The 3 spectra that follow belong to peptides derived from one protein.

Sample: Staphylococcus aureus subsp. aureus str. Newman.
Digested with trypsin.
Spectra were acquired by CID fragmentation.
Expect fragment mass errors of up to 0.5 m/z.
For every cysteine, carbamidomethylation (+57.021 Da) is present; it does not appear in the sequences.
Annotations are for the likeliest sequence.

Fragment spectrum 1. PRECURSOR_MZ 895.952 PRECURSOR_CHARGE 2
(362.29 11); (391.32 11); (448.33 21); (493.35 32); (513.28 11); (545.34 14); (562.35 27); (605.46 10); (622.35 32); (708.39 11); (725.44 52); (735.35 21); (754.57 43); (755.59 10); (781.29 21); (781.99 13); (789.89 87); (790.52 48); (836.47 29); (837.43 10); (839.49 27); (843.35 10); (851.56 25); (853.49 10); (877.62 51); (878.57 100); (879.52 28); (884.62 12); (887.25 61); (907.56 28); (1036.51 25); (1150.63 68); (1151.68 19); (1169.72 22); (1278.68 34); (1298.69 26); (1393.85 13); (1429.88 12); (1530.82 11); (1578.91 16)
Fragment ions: y3 362.29, y4 493.35, y5 622.35, y6 735.35, y7 836.47, y8 907.56, y9 1036.51, y10 1150.63, y11 1278.68, y12 1393.85, y13^2+ 754.57, y14 1578.91, y14^2+ 789.89, y15^2+ 839.49, b5 513.28, b8 884.62, b11 1169.72, b12 1298.69, b13 1429.88, b14 1530.82, p-H2O^2+ 887.25, y7 M+1 837.43
Putative IDs:
  LVANDKNEATLEMTNK - near certain, 99%

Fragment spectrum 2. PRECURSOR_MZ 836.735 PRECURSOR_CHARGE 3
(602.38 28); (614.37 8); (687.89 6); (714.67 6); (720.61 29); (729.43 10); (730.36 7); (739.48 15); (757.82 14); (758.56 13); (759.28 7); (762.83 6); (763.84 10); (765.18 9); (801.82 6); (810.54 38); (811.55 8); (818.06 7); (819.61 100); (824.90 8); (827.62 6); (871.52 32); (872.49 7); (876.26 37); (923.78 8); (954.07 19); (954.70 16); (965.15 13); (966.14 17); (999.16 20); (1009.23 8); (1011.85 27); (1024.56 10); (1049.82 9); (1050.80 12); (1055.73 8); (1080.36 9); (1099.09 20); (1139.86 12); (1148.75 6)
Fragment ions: y6 739.48, y7 810.54, y8 923.78, y9 1024.56, y10 1139.86, y15^2+ 819.61, y16^2+ 876.26, y19^2+ 1011.85, y20^2+ 1080.36, y20^3+ 720.61, y22^3+ 818.06, b7 758.56, b8 871.52, y5 or b5 602.38, b18^2+ or y18^2+ 954.07, y7 M+1 811.55, b8 M+1 872.49
Putative IDs:
  GYEHDGVIPCGALDTLAHEIANR - near certain, 99%

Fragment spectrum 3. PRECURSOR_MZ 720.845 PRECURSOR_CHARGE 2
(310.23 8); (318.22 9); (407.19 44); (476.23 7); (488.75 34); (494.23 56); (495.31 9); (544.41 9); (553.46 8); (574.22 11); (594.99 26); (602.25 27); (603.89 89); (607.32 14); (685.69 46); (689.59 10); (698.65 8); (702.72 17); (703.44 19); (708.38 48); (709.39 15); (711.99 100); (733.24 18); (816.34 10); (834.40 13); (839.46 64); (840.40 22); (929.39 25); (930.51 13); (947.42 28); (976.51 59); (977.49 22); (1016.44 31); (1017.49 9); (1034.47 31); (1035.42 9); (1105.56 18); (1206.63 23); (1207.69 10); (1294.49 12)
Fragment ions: y2 310.23, y3 407.19, y4 494.23, y5 607.32, y6 708.38, y7 839.46, y8 976.51, y8^2+ 488.75, y9 1105.56, y9^2+ 553.46, y10 1206.63, y10^2+ 603.89, y11^2+ 685.69, b5 602.25, b6 733.24, b7 834.40, b8 947.42, b9 1034.47, b11 1294.49, y4-H2O 476.23, y9-H2O^2+ 544.41, y10-H2O^2+ 594.99, b3-H2O 318.22, b7-H2O 816.34, b8-H2O 929.39, b9-H2O 1016.44, a5 574.22, p-H2O^2+ 711.99, y4 M+1 495.31, y6 M+1 709.39, y7 M+1 840.40, b8-H2O M+1 930.51, y8 M+1 977.49, b9-H2O M+1 1017.49, b9 M+1 1035.42, y10 M+1 1207.69
Putative IDs:
  AYTEHMTISPYK - near certain, 99%

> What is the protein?
Allophanate hydrolase subunit 2 (NWMN_0686, A0A0H3KF20).

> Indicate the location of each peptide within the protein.
GYEHDGVIPCGALDTLAHEIANR (21-43), LVANDKNEATLEMTNK (44-59), AYTEHMTISPYK (80-91).

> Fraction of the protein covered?
15%, that is 51 of 334 residues.